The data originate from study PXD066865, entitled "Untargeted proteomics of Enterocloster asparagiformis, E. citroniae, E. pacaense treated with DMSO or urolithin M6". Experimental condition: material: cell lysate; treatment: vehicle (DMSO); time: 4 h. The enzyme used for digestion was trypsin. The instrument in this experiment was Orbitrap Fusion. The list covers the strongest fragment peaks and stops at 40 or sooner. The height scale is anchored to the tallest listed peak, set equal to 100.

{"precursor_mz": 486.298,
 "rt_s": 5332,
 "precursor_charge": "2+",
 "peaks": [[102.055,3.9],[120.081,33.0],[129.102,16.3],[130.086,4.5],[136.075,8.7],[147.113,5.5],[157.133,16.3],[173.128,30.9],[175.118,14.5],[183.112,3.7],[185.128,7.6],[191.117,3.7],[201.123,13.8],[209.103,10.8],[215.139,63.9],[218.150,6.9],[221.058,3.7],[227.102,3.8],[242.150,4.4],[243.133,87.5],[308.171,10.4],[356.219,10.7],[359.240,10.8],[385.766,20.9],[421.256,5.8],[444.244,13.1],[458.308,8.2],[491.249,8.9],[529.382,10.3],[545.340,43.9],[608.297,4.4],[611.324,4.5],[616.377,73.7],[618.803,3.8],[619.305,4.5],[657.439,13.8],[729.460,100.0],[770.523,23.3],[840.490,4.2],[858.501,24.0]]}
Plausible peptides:
1. IEIASVLAR [0.50]
2. IEIASVIAR [0.50]
Mass alone cannot separate the I and L versions.
Precursor neutral mass: 970.581 Da
Fragment matches (top candidate): 175.118 -> y1 +R, 359.240 -> y3 +LA, 458.308 -> y4 +V, 545.340 -> y5 +S, 616.377 -> y6 +A, 729.460 -> y7 +I, 858.501 -> y8 +E, 243.133 -> b2 +IE, 356.219 -> b3 +I, 840.490 -> y8-H2O, 215.139 -> a2, 157.133 -> int(IA-CO), 185.128 -> int(IA), 102.055 -> imm. E